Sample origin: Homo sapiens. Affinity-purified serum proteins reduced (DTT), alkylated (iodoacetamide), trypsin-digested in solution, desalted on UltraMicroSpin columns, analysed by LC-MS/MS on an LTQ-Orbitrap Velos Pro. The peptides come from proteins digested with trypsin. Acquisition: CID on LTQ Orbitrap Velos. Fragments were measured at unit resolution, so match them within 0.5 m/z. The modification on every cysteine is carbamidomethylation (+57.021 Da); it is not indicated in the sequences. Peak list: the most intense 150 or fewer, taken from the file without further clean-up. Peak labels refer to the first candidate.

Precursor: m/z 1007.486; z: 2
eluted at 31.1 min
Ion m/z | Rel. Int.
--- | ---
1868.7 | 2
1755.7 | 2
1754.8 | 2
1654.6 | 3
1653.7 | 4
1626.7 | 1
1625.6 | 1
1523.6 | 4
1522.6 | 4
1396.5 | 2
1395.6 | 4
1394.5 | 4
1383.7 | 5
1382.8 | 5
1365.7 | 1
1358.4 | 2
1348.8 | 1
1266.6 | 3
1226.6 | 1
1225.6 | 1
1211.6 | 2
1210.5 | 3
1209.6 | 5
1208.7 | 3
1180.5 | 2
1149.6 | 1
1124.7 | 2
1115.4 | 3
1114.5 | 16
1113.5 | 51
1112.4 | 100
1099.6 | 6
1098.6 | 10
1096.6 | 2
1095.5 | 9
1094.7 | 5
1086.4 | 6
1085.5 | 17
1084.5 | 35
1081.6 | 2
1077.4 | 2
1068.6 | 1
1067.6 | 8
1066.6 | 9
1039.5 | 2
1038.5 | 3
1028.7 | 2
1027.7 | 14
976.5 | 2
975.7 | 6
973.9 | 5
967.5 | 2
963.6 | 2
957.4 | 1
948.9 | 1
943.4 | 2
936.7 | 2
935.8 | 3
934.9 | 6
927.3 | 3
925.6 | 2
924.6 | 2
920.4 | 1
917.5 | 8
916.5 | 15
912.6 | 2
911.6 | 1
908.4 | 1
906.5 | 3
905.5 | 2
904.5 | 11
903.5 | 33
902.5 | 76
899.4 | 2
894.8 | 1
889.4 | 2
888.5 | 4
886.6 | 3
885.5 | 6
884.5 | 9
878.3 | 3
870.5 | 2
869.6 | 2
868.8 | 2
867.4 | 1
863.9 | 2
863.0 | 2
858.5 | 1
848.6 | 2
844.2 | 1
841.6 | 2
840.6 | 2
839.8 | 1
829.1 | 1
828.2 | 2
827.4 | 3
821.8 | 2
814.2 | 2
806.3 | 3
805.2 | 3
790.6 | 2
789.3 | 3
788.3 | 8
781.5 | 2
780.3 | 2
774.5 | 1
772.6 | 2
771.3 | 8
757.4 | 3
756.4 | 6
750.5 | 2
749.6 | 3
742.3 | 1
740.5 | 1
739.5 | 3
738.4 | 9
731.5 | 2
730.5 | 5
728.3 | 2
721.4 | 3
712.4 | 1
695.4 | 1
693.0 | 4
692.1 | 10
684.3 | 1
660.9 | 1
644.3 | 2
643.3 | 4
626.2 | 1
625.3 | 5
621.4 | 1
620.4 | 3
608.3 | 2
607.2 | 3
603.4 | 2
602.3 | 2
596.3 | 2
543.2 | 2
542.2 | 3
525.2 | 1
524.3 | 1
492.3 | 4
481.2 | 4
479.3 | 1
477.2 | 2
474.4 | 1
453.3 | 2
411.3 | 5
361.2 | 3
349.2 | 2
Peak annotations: nothing assigned
Peptide: no confident match
Precursor neutral mass: 2012.957 Da